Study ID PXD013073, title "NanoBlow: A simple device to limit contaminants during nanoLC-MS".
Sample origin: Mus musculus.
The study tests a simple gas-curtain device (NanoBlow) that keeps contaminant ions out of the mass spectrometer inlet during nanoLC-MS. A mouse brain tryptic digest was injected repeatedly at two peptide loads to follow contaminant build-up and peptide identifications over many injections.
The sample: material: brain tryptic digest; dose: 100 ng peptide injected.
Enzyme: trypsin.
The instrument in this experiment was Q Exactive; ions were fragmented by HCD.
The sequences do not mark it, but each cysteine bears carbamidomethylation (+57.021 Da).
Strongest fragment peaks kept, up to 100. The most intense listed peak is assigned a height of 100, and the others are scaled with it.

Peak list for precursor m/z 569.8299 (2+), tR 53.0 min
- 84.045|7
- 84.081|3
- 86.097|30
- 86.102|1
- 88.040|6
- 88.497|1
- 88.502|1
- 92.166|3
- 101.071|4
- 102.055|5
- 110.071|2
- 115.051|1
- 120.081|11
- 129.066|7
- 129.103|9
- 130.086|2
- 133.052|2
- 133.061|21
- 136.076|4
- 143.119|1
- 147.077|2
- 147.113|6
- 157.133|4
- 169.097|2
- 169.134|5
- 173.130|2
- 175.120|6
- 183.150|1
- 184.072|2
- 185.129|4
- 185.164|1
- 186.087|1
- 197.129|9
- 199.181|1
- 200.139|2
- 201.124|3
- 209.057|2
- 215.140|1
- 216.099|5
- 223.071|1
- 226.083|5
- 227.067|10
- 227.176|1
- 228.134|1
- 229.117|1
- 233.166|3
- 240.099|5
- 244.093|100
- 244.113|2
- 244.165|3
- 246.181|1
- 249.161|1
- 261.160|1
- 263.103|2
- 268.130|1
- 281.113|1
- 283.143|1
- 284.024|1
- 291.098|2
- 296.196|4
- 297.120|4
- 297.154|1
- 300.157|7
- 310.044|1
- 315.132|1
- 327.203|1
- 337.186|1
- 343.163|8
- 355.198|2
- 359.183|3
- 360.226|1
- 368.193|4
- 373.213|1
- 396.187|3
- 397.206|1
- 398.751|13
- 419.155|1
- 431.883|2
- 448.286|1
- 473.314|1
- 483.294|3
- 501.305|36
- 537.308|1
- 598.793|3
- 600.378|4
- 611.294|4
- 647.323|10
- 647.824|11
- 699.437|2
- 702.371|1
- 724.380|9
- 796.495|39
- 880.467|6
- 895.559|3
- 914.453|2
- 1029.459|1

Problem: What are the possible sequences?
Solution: DQVPVVPGSLK (0.99)

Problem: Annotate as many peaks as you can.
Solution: 84.045 is immonium Q-NH3, 84.081 is immonium K-NH3, 86.097 is immonium L/I, 88.040 is a1, 101.071 is immonium Q, 129.103 is y1-H2O, 130.086 is y1-NH3, 147.113 is y1, 169.134 is int(VP-CO), 173.130 is int(SL-CO), 197.129 is int(VP), 200.139 is int(QV-CO), 201.124 is int(SL), 216.099 is a2, 226.083 is b2-H2O, 227.067 is b2-NH3, 228.134 is int(QV), 244.093 is b2, 296.196 is int(VPV), 343.163 is b3, 355.198 is int(PGSL), 398.751 is y8^2, 448.286 is y9^2, 483.294 is y5-H2O, 501.305 is y5, 537.308 is int(PVVPGS), 600.378 is y6, 699.437 is y7, 796.495 is y8, 895.559 is y9

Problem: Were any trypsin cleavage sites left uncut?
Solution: Missed cleavages: none.

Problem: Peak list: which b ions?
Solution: b2 and b3.

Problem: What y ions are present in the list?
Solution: y1, y5, y6, y7, y8 and y9.

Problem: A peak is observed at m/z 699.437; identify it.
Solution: What appears at m/z 699.437 is y7, namely the last 7 residues (VVPGSLK), charge 1+.